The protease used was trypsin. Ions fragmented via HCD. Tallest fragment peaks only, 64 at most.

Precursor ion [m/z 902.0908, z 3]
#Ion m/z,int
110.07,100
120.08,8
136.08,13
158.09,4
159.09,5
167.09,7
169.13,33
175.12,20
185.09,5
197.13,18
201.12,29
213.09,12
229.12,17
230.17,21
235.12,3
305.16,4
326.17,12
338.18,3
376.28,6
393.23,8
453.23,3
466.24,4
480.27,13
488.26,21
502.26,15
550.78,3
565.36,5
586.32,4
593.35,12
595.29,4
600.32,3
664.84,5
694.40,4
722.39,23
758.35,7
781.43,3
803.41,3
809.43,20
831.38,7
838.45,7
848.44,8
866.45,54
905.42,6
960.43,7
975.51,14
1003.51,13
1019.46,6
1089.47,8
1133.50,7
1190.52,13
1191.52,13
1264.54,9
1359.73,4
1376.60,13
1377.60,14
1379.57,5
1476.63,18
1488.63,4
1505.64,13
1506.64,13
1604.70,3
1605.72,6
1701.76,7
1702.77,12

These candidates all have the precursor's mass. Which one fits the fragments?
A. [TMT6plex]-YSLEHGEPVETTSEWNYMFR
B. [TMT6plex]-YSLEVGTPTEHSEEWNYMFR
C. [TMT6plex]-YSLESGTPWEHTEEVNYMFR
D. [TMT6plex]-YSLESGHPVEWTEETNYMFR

D

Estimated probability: 99%
Peak assignments:
imm. H	110.07
imm. F	120.08
imm. Y	136.08
y1-17	158.09
imm. W	159.09
internal PV-28	169.13
y1	175.12
internal PV	197.13
internal SL	201.12
internal VE	229.12
intact tag	230.17
internal HP	235.12
y2-17	305.16
internal PVE	326.17
b1	393.23
y3	453.23
b2	480.27
b7^2	502.26
b8^2	550.78
a3	565.36
b3	593.35
b9^2	600.32
b10^2	664.84
a4	694.40
b4	722.39
a5	781.43
b5	809.43
y6	831.38
a6	838.45
b6-18	848.44
b6	866.45
y7	960.43
a7	975.51
b7	1003.51
y8	1089.47
y9	1190.52
y9 isotope	1191.52
y10	1376.60
y10 isotope	1377.60
y11-17	1488.63
y11	1505.64
y11 isotope	1506.64
y12	1604.70
y13	1701.76
y13 isotope	1702.77